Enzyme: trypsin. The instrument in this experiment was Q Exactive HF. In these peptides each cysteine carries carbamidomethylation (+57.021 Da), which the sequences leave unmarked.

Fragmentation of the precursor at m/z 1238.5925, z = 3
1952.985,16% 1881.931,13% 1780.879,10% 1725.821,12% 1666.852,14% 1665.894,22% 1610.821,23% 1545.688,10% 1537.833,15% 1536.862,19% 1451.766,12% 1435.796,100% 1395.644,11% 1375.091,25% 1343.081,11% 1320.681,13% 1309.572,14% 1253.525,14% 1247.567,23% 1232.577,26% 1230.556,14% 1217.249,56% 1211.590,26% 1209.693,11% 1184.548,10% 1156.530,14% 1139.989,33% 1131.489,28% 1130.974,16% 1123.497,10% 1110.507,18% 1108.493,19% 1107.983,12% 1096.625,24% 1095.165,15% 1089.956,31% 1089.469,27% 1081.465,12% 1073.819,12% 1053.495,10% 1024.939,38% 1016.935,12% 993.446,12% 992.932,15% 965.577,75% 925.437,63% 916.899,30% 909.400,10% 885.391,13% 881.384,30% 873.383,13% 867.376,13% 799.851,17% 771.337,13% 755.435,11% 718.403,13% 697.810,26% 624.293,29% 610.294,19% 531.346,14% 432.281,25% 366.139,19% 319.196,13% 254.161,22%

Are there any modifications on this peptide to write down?
Yes, oxidation on M13.

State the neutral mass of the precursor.
Neutral mass = 3 × (m/z − 1.00728) = 3712.756 Da.

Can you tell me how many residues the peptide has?
It contains 34 residues.

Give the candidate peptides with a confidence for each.
RPEEIGAGDQGHM[Oxidation]FGYATDETPELMPLSHVLATK
Conf.: very high
Also possible: none found

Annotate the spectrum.
319.196 → y3
432.281 → y4
531.346 → y5
755.435 → y7
965.577 → y9
1096.625 → y10
1209.693 → y11
1435.796 → y13
718.403 → y13²⁺
1536.862 → y14
1665.894 → y15
1881.931 → y17
1952.985 → y18
254.161 → b2
925.437 → b9
1053.495 → b10
1110.507 → b11
1247.567 → b12
624.293 → b12²⁺
697.810 → b13²⁺
771.337 → b14²⁺
799.851 → b15²⁺
881.384 → b16²⁺
916.899 → b17²⁺
1024.939 → b19²⁺
1089.469 → b20²⁺
1139.989 → b21²⁺
1309.572 → b24²⁺
1375.091 → b25²⁺
1230.556 → b12-NH3
1130.974 → b21-H2O²⁺
1131.489 → b21-NH3²⁺
1217.249 → parent-CH4SO³⁺
1232.577 → parent-H2O³⁺

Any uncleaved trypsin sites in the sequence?
None present.

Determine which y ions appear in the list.
y3, y4, y5, y7, y9, y10, y11, y13, y14, y15, y17 and y18.